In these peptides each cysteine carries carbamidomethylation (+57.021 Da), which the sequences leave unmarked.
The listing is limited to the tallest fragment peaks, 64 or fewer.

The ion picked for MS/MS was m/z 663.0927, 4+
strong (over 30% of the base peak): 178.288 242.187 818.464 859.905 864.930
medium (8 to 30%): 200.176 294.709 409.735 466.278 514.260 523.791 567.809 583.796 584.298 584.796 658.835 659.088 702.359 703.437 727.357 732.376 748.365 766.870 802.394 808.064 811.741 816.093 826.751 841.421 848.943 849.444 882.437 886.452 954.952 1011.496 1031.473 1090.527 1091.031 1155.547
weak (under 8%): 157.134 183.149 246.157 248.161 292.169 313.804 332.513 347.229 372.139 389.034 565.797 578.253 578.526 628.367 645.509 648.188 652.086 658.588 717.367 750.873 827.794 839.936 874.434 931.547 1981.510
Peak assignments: b17++ (859.905), y7+ (818.464), prec-NH3++++ isotope (659.088), prec-NH3++++ (658.835), y18++ (954.952), a2+ (200.176), b20++ (1031.473), b16++ (802.394), y21++ isotope (1091.031), y6+ (703.437), y14+++ (514.260), y9++ (523.791), y23+++ (808.064), y19++ (1011.496), y13++ (702.359), y21++ (1090.527), y8++ (466.278), y21+++ (727.357), y7++ (409.735), y5++ (294.709), b15++ (766.870), y3+ (347.229), prec-H2O++++ (658.588), y8+ (931.547), b6+ (628.367), y2+ (248.161)
Match: KVLESAIAN(-nh3)AEHNDGADIDDLKVTK [60%]; KVLESAIANAEHN(-nh3)DGADIDDLKVTK [10%]
The fragments leave the site open.

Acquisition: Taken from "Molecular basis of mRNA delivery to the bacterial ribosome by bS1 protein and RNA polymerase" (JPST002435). Source organism: Escherichia coli. Recorded for this sample: fraction: peptide SEC fraction 7. Cleaved with trypsin. The fragmentation method was HCD, and the measurements were made on Orbitrap Fusion Lumos.